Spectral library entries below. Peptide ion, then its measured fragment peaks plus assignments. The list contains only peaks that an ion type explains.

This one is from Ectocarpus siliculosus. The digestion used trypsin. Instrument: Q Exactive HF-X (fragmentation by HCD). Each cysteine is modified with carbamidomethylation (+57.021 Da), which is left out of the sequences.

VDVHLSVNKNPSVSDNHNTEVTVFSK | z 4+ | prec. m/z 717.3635
201.123;6% = int(LS)
215.103;10% = b_2
216.135;6% = y_2-H2O
226.119;20% = b_4 2+
234.145;28% = y_2
237.135;12% = int(VH)
243.146;8% = int(NK)
251.150;8% = int(HL)
350.219;6% = int(VHL)
352.162;5% = int(DVH)
381.214;32% = y_3
423.236;12% = a_4
451.231;25% = b_4
480.284;9% = y_4
486.218;6% = int(PSVSD)
488.269;10% = b_9-NH3 2+
496.780;7% = b_9 2+
544.798;11% = b_10-H2O 2+
545.290;25% = b_10-NH3 2+
553.801;22% = b_10 2+
564.315;24% = b_5
581.328;18% = y_5
587.620;24% = y_16 3+
629.805;6% = y_11-NH3 2+
638.321;14% = y_11 2+
651.348;15% = b_6
680.405;12% = y_6
687.324;8% = y_12-NH3 2+
730.350;6% = y_13-H2O 2+
730.837;6% = y_13-NH3 2+
732.406;19% = b_7-H2O
739.350;22% = y_13 2+
750.419;12% = b_7
762.714;6% = b_21 3+
768.374;6% = y_21 3+
780.375;7% = y_14-NH3 2+
788.884;19% = y_14 2+
806.074;8% = y_22 3+
809.446;11% = y_7
823.395;8% = y_15-H2O 2+
823.892;9% = y_15-NH3 2+
832.402;23% = y_15 2+
853.429;7% = b_16 2+
864.457;24% = b_8
871.923;14% = y_16-H2O 2+
872.417;30% = y_16-NH3 2+
880.927;100% = y_16 2+
910.488;22% = y_8
929.433;6% = y_17-NH3 2+
937.946;16% = y_17 2+
970.470;8% = b_18-NH3 2+
992.560;15% = b_9
1024.531;20% = y_9
1088.588;9% = b_10-H2O
1089.576;10% = b_10-NH3
1106.601;6% = b_10
1161.589;6% = y_10
1477.705;6% = y_13
Certainty: high, 99%

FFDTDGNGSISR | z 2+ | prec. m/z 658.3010
112.088;1% = immonium R-NH3
120.081;100% = immonium F
158.092;1% = y_1-NH3
173.129;1% = int(SI-CO)
175.120;10% = y_1
189.088;2% = int(DT-CO)
199.072;2% = int(DT-H2O)
201.124;2% = int(SI)
217.081;4% = int(DT)
235.108;3% = int(FD-CO)
245.123;1% = y_2-NH3
262.152;6% = y_2
263.103;6% = int(FD)
267.150;61% = a_2
295.145;13% = b_2
364.151;1% = int(FDT)
375.235;2% = y_3
410.172;7% = b_3
462.269;2% = y_4
511.216;1% = b_4
519.290;8% = y_5
575.760;1% = y_11-H2O 2+
576.259;1% = y_11-NH3 2+
633.334;3% = y_6
673.328;1% = y_7-NH3
690.354;22% = y_7
787.367;1% = y_8-H2O
805.382;13% = y_8
888.422;1% = y_9-H2O
906.429;16% = y_9
1003.447;5% = y_10-H2O
1021.456;34% = y_10
1168.524;4% = y_11
Certainty: high, 99%

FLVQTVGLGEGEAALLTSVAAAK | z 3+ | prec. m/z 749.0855
157.133;7% = int(AL-CO)
159.077;7% = int(GE-CO)
171.113;6% = int(GL)
185.128;7% = int(AL)
187.072;41% = int(GE)
197.128;6% = int(LT-H2O)
199.180;11% = int(LL-CO)
201.123;13% = y_2-NH3
213.160;7% = int(LV)
215.139;8% = int(LT)
218.150;13% = y_2
227.175;7% = int(LL)
228.134;13% = int(VQ)
233.166;24% = a_2
242.150;7% = int(VAA)
244.093;12% = int(GEG)
256.167;6% = int(AAL)
258.109;15% = int(GEA)
261.160;34% = b_2
289.187;17% = y_3
300.154;7% = int(LGE)
311.172;11% = int(VQT-H2O)
329.145;7% = int(GEAA)
329.182;10% = int(VQT)
341.220;7% = int(LVQ)
357.179;9% = int(GLGE)
360.226;32% = b_3
373.134;9% = int(GEGE)
459.291;13% = y_5
488.287;9% = b_4
546.326;36% = y_6
571.317;10% = b_5-H2O
589.329;12% = b_5
647.374;100% = y_7
670.396;17% = b_6-H2O
688.408;18% = b_6
745.418;7% = b_7
760.457;86% = y_8
840.493;8% = b_8-H2O
841.471;6% = b_8-NH3
873.541;58% = y_9
944.579;33% = y_10
1015.620;18% = y_11
1044.581;7% = b_10
1084.555;7% = b_11-NH3
1101.594;7% = b_11
1202.640;6% = a_12
1230.622;10% = b_12
1231.633;10% = b_12 isotope
1354.685;6% = b_14-H2O
Certainty: high, 99%